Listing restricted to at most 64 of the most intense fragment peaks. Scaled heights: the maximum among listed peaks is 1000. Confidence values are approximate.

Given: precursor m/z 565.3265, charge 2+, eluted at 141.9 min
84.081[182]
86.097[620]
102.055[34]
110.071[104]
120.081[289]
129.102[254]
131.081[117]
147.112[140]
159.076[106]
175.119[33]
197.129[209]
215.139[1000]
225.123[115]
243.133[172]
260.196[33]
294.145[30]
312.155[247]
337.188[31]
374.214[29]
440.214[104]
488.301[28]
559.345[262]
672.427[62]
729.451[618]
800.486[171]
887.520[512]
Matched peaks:
mz,ion
147.112,y1 +K
260.196,y2 +I
488.301,y4 +EV
559.345,y5 +A
672.427,y6 +L
729.451,y7 +G
800.486,y8 +A
887.520,y9 +S
243.133,b2 +EL
129.102,y1-18
225.123,b2-18
312.155,b3-18
440.214,b5-18
102.055,a1
215.139,a2
131.081,internal-SA-28
159.076,internal-SA
84.081,immonium K-17
86.097,immonium L/I
Leading candidate: ELSAGLAEVIK
How sure: 0.99
Modified residues: none
Elemental formula: C50H88N12O17
Calculated monoisotopic mass: 1128.6390 Da
Error: -0.5 ppm
Bonds covered: 8 of 10
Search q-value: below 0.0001
Protein: 3-dehydroquinate synthase (aroB, Q88CV2)
Species: Pseudomonas putida
Neutral mass: 1128.638 Da
Order taken from the database: E1-L2, E8-V9

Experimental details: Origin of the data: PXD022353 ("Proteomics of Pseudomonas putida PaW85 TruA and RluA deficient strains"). The sample comes from Pseudomonas putida KT2440. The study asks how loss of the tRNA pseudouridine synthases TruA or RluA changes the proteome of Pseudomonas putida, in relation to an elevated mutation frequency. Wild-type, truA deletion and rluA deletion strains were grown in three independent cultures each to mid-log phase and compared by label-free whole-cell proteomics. The sample: strain: PaW85 (KT2440 isogenic); material: whole cells; genotype: wild type; medium: M9 glucose + casamino acids; time: mid-log phase. Protease used: trypsin. The instrument used was LTQ Orbitrap XL.